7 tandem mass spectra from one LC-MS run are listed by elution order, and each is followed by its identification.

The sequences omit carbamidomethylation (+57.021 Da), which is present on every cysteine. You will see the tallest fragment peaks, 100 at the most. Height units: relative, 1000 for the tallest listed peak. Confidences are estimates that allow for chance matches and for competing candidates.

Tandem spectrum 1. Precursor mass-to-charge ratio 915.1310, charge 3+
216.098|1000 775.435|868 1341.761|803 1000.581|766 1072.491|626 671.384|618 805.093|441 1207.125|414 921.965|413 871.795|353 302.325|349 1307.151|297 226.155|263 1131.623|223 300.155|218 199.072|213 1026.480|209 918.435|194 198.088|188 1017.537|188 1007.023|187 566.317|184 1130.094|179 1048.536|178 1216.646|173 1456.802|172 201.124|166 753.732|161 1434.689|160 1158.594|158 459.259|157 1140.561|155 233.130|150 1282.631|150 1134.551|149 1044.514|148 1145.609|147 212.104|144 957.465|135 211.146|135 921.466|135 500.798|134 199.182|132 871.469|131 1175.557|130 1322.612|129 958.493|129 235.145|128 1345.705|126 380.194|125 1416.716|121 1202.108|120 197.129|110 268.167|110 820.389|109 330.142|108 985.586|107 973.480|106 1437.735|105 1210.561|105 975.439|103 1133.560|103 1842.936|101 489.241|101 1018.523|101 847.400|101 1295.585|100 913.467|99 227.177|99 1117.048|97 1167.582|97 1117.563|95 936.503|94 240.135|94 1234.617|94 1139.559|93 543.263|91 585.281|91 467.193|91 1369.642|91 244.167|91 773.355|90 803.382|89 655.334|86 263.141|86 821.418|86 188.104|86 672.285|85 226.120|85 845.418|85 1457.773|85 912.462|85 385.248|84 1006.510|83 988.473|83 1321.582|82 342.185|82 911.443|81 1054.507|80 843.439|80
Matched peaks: y7 775.44, y9 +PK 1000.58, y9(2+) 500.80, y10 +M 1131.62, y10(2+) 566.32, y12 +PI 1341.76, y12(2+) 671.38, y13 +D 1456.80, y16(2+) +TAL 871.47, y18(2+) +YE 1017.54, y21(2+) +PGA 1130.09, y22(2+) +G 1158.59, y23(2+) +P 1207.13, y23(3+) 805.09, b2 +NT 216.10, b3 +N 330.14, b2-H2O 198.09, b2-NH3 199.07, b5-NH3 467.19, a2 188.10, GPG internal 212.10, PGA internal 226.12, ALD internal 300.16, PIM internal 342.19, PGPGA internal 380.19
Top hit: NTNPGPGAYETALDPIMPKPPSFSLK via the M+1 peak
Chance of being right: 0.90
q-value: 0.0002

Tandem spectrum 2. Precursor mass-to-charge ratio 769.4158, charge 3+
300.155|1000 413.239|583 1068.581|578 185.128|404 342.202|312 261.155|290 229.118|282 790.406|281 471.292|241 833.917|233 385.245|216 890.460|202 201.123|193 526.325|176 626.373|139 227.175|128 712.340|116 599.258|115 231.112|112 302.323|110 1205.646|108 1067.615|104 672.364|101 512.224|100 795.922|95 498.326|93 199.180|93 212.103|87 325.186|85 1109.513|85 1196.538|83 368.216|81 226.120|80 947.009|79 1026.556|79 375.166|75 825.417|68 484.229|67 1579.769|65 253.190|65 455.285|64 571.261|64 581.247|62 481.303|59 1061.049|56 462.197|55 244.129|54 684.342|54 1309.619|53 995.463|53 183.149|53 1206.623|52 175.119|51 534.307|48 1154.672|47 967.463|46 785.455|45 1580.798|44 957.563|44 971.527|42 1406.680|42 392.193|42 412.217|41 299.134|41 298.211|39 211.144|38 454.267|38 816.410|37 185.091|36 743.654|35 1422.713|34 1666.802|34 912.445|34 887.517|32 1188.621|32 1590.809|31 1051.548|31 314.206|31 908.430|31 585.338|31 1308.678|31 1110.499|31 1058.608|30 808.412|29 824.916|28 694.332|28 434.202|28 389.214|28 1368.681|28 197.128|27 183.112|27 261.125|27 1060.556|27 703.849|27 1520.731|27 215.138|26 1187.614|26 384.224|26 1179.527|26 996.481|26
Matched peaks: y2 +NK 261.16, y4 +PI 471.29, y5 +N 585.34, y6 +S 672.36, y7 +I 785.46, y8 +W 971.53, y9 +P 1068.58, y10 +H 1205.65, y11 +Y 1368.68, y13(2+) +PN 790.41, y14 +S 1666.80, y14(2+) 833.92, y15(2+) +I 890.46, y16(2+) +L 947.01, y18(2+) +DL 1061.05, b2 +AI 185.13, b3 +D 300.16, b4 +L 413.24, b5 +L 526.33, y2-NH3 244.13, y4-NH3 454.27, y7-H2O(2+) 384.22, y9-NH3 1051.55, y10-H2O 1187.61, y10-NH3 1188.62, y14-H2O(2+) 824.92, y14-NH3(2+) 825.42, a4 385.25, a5 498.33, IS-H2O internal 183.11, PI-CO internal 183.15, SP internal 185.09, LL-CO internal 199.18, IS internal 201.12, PI internal 211.14, PN internal 212.10, LL internal 227.18, ID internal 229.12, SPN internal 299.13, LIS internal 314.21, NPI internal 325.19, IDL internal 342.20, PNY internal 375.17, ISPN internal 412.22, IDLL internal 455.29, SPNY internal 462.20, PNYH internal 512.22
Top hit: AIDLLISPNYHPWISNPINK via the M+1 peak
Chance of being right: 0.99
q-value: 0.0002

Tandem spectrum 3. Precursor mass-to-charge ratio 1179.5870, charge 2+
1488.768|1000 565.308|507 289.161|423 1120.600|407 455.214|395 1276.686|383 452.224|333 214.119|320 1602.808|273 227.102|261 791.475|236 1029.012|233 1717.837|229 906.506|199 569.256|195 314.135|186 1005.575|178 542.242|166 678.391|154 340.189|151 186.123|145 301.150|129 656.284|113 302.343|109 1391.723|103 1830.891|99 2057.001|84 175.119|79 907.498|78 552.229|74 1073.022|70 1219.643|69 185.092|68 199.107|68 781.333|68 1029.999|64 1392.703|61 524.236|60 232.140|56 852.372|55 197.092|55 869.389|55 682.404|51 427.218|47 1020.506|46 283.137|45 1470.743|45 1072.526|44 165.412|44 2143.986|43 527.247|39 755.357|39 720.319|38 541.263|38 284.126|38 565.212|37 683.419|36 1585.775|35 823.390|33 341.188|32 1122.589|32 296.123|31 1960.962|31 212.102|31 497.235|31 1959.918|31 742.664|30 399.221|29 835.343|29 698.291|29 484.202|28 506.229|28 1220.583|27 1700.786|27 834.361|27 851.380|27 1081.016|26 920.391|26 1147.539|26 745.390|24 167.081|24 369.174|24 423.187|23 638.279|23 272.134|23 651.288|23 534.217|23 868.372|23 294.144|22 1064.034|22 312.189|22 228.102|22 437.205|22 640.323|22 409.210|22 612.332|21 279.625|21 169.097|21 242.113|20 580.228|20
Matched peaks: y1 +R 175.12, y2 +G 232.14, y3 +G 289.16, y4 +Y 452.22, y5 +L 565.31, y6 +I 678.39, y7 +L 791.48, y8 +D 906.51, y9 +V 1005.58, y10 +D 1120.60, y12 +GV 1276.69, y13 +D 1391.72, y14 +P 1488.77, y15 +N 1602.81, y16 +D 1717.84, y19 +PEL 2057.00, y19(2+) 1029.01, y20(2+) +S 1072.53, b2 +NV 214.12, b3 +S 301.15, b5 +PE 527.25, b6 +L 640.32, b7 +D 755.36, y3-NH3 272.13, y14-H2O 1470.74, y15-NH3 1585.78, y19-NH3(2+) 1020.51, b2-NH3 197.09, b3-H2O 283.14, b3-NH3 284.13, b8-H2O 851.38, b8-NH3 852.37, a2 186.12, a6 612.33, SP-H2O internal 167.08, SP internal 185.09, PE-CO internal 199.11, NP internal 212.10, PE internal 227.10, SPE-H2O internal 296.12, SPE internal 314.14, PEL internal 340.19, PDGV internal 369.17, SPEL internal 427.22, PELD internal 455.21, PDGVD internal 484.20, PELDN internal 569.26, y20(2+)+i 1073.02
Top hit: NVSPELDNPDGVDVDLILYGGR via the M+1 peak
Chance of being right: 0.99
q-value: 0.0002

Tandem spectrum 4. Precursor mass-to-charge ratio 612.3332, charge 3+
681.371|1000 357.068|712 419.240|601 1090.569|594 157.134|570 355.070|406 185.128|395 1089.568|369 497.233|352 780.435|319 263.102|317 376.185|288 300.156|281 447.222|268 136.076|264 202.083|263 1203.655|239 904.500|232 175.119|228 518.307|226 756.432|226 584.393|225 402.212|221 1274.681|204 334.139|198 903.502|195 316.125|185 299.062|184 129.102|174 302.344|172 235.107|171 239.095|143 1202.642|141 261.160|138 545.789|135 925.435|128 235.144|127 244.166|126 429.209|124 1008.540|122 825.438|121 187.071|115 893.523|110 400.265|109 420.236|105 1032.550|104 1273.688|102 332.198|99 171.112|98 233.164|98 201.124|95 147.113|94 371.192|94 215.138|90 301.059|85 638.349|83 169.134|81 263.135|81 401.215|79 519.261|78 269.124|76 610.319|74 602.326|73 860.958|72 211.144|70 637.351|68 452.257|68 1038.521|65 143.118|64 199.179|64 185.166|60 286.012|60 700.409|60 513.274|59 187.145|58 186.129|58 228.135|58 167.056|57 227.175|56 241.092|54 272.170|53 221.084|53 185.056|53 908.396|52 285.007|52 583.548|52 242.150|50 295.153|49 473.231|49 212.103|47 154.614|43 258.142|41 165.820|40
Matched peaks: y1 +K 147.11, y2 +P 244.17, y3 +R 400.27, y5 +AL 584.39, y7 +GD 756.43, y8 +F 903.50, y8(2+) 452.26, y9 +E 1032.55, y10 +G 1089.57, y11 +L 1202.64, y12 +A 1273.69, y12(2+) 637.35, b2 +IA 185.13, b3 +D 300.16, b4 +F 447.22, y1-H2O 129.10, b4-H2O 429.21, a2 157.13, ALG internal 242.15, FLA internal 332.20, ADF internal 334.14, ALGE internal 371.19, DFL internal 376.19, y8+i 904.50, y10+i 1090.57, y11+i 1203.66, y12+i 1274.68
Top hit: IADFLALGEFGDALRPK via the M+2 peak
Chance of being right: 0.90
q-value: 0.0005

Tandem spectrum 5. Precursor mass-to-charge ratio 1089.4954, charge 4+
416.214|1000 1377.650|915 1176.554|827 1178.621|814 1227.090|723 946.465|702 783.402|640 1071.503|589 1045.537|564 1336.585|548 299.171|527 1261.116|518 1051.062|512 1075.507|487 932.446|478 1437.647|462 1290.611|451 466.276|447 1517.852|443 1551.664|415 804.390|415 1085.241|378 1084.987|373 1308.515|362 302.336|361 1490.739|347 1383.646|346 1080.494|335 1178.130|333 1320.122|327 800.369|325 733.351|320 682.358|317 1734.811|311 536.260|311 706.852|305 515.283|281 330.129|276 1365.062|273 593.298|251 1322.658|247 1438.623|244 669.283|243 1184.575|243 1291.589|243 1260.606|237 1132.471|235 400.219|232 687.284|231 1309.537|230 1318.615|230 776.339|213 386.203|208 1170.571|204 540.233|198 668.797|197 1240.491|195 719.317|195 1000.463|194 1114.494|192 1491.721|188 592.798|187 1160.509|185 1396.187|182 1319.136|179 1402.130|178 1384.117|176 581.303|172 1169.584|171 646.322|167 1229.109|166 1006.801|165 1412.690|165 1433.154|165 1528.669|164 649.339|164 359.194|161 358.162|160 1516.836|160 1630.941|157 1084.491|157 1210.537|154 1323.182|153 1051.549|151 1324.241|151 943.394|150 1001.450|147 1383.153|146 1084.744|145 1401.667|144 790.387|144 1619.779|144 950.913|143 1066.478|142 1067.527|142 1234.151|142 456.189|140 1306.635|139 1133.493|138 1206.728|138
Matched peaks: y3 +YKR 466.28, y4 +D 581.30, y5 +T 682.36, y6 +T 783.40, y7 +Y 946.47, y8 +E 1075.51, y9 +T 1176.55, y10 +C 1336.59, y10(2+) 668.80, y11 +T 1437.65, y11(2+) 719.32, y12 +N 1551.66, y12(2+) 776.34, y14(2+) +WY 950.91, y20(2+) 1308.52, y21(2+) +I 1365.06, y22(3+) +V 943.39, y24(2+) +DL 1528.67, b3 +NAL 299.17, b4 +S 386.20, b10 1000.46, b11 +A 1071.50, b11(2+) 536.26, b12 +L 1184.58, b12(2+) 592.80, b13(2+) +I 649.34, b14 +D 1412.69, b14(2+) 706.85, b22(2+) 1169.58, b23(2+) +D 1227.09, b24(2+) +W 1320.12, b25(2+) +Y 1401.67, precursor-H2O(4+) 1084.49, precursor-NH3(4+) 1084.74, b12(2+)+i 593.30, precursor-NH3(4+)+i 1084.99, precursor-NH3(4+)+2i 1085.24
Top hit: NALSGKNDEAALIDLVIHCSSEDWYNTCTEYTTDYKR via the M+2 peak
Chance of being right: 0.99
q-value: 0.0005

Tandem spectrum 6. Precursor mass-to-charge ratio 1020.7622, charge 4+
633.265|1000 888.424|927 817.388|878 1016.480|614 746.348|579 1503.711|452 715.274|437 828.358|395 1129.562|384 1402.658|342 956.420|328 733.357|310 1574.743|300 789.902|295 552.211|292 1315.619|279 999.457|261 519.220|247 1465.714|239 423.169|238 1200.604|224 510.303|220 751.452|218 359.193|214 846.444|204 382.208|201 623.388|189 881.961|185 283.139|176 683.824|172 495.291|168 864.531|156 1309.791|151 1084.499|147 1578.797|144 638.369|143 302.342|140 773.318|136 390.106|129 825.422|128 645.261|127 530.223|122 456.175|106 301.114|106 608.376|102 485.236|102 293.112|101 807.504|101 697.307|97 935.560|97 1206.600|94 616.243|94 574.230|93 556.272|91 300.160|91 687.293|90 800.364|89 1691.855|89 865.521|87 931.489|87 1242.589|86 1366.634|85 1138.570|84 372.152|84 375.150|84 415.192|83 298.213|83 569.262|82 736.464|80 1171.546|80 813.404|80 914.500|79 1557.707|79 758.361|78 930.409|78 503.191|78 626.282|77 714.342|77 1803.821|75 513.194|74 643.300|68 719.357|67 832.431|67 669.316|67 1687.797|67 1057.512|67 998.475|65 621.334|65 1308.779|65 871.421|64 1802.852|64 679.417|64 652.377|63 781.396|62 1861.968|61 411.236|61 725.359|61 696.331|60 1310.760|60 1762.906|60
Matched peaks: y3 +DPK 359.19, y4 +C 519.22, y5 +N 633.27, y6 +I 746.35, y7 +A 817.39, y8 +A 888.42, y9 +Q 1016.48, y10 +L 1129.56, y11 +A 1200.60, y12 +D 1315.62, y13 +S 1402.66, y14 +T 1503.71, y15 +A 1574.74, y17 +DL 1802.85, b3 +CVY 423.17, b4 +E 552.21, b5 +Y 715.27, b6 +I 828.36, b7 +Q 956.42, b8 +K 1084.50, b11 +PNA 1366.63, b11(2+) 683.82, b12 +V 1465.71, b12(2+) 733.36, b13 +I 1578.80, b13(2+) 789.90, b14 +L 1691.86, b14(2+) 846.44, b15 +A 1762.91, b15(2+) 881.96, b16 +V 1861.97, b16(2+) 931.49, y5-NH3 616.24, y7-NH3 800.36, y9-H2O 998.48, y9-NH3 999.46, y10-H2O(2+) 556.27, y15-NH3 1557.71, b13-NH3(2+) 781.40, PNA internal 283.14, YE internal 293.11, ILA internal 298.21, NAD internal 301.11, ANAD internal 372.15, ATSD internal 375.15, PNAV internal 382.21, NCD internal 390.11, KPNA internal 411.24, YEY internal 456.18, PNAVI internal 495.29, INCD internal 503.19, YEYI internal 569.26, PNAVIL internal 608.38
Top hit: CVYEYIQKPNAVILAVSAANADLATSDALQAAINCDPK via the M+2 peak
Chance of being right: 0.90
Lower-ranked matches: CVYEYIQKPNAVILAVSAAN[Deamidated]ADLATSDALQAAINCDPK via the M+1 peak (confidence 0.05)
Either deamidation, or the instrument picked a heavier isotope.
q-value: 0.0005

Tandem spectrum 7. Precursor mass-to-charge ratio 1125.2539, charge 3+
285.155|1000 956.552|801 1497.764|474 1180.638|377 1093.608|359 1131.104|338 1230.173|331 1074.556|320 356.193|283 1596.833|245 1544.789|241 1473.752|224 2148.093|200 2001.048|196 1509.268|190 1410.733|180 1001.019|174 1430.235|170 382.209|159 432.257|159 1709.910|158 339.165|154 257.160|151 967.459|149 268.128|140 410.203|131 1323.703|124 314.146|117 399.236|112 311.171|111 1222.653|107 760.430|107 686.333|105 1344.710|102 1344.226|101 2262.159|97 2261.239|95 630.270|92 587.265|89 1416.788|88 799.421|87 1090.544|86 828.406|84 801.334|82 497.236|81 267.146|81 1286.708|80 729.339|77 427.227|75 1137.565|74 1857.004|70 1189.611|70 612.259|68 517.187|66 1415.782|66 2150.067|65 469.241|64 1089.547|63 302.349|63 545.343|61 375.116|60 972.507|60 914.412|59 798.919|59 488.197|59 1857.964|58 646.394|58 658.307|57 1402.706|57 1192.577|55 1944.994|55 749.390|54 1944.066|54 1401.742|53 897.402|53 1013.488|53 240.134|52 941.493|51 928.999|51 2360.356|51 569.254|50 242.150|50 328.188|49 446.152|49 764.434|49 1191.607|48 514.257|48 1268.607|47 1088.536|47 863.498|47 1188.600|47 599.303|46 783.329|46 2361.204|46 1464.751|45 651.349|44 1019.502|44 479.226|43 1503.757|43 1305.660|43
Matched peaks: y4 432.26, y5 +I 545.34, y6 +T 646.39, y7 +N 760.43, y9 +PV 956.55, y10 +H 1093.61, y11 +E 1222.65, y12 +T 1323.70, y13 +S 1410.73, y14 +S 1497.76, y14(2+) 749.39, y15 +V 1596.83, y15(2+) 798.92, y16 +L 1709.91, y17 +F 1857.00, y17(2+) 929.00, y18(2+) +S 972.51, y19 +G 2001.05, y19(2+) 1001.02, y20 +F 2148.09, y20(2+) 1074.56, y21(2+) +I 1131.10, y22(2+) +V 1180.64, y23(2+) +V 1230.17, y24(2+) +I 1286.71, y25(2+) +D 1344.23, y26(2+) +D 1401.74, y27(2+) +G 1430.24, y28(2+) +S 1473.75, y29(2+) +A 1509.27, y30(2+) +A 1544.79, b3 +NGI 285.16, b4 +A 356.19, b5 +A 427.23, b6 +S 514.26, b9 +GDD 801.33, b10 +I 914.41, b11 +V 1013.49, y28-H2O(2+) 1464.75, b3-H2O 267.15, b3-NH3 268.13, b4-NH3 339.17, b5-NH3 410.20, b6-NH3 497.24, b9-H2O 783.33, b10-NH3 897.40, b19-H2O 1857.96, b20-H2O 1944.99, b23-H2O 2262.16, a3 257.16, a5 399.24, GIA internal 242.15, PVN internal 311.17, DIV internal 328.19, SGDD internal 375.12, y15(2+)+i 799.42
Top hit: NGIAASGDDIVVIFGSFLVSSTEHPVNTIGTVR via the M+1 peak
Chance of being right: 0.99
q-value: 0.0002

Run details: Sample source (organism): Giardia duodenalis assemblage B. Sample details: strain: WBC6; material: trophozoites; genotype: wild type (untransfected); medium: modified TYI-S-33. The peptides come from proteins digested with trypsin. Setup: Q Exactive HF, HCD.